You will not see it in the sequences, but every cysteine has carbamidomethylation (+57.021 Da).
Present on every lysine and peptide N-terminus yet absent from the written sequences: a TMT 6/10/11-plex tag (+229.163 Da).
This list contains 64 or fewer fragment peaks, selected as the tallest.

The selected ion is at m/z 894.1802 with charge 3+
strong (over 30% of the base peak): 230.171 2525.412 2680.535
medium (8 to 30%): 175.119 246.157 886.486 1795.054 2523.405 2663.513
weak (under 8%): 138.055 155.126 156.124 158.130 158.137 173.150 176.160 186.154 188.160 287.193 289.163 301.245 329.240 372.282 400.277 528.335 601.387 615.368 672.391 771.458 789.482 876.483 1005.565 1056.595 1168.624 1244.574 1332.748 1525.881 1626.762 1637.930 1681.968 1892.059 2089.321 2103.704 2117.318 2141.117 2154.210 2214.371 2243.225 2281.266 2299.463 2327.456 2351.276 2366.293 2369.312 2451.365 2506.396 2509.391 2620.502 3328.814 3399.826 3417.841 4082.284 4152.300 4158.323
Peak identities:
- y1 +R, 175.12
- y4 +KQE, 789.48
- y6 +SE, 1005.57
- y7 +Y, 1168.62
- y8 +K, 1525.88
- y10 +GV, 1681.97
- y11 +I, 1795.05
- y16, 2281.27
- b1 +G, 287.19
- b2 +L, 400.28
- b3 +Q, 528.34
- b4 +S, 615.37
- b5 +G, 672.39
- b6 +V, 771.46
- b7 +D, 886.49
- b9 +IG, 1056.60
- b14, 1892.06
- a2, 372.28
- precursor, 2680.54
- tag ion, 230.17
Ranked matches:
1. GLQSGVDIGVKYSEKQER: almost certain
Modifications: only the fixed ones | Chemical formula: C109[13C]12H201N28[15N]3O36 | Mass error: +0.9 ppm | Cleavages seen: 14 of 17 | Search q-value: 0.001 | Source protein: Calponin-2 (CNN2, Q99439) | Protein positions: 135-152 | Taxon: Homo sapiens | Neutral mass: 2679.519 Da

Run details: Species: Homo sapiens. Sample conditions: strain: iPSC line with NKX2-1 GFP and SFTPC tdTomato reporters; material: iPSC-derived alveolar epithelial type 2 cells; genotype: doxycycline-inducible KRAS G12D in AAVS1; extract: whole proteome; tmt mix: doxycycline vs vehicle. The sample was digested using trypsin. The experiment used Q Exactive HF-X as its mass spectrometer. The peak lists were processed by MaxQuant, which moves fragments of known charge to their 1+ m/z.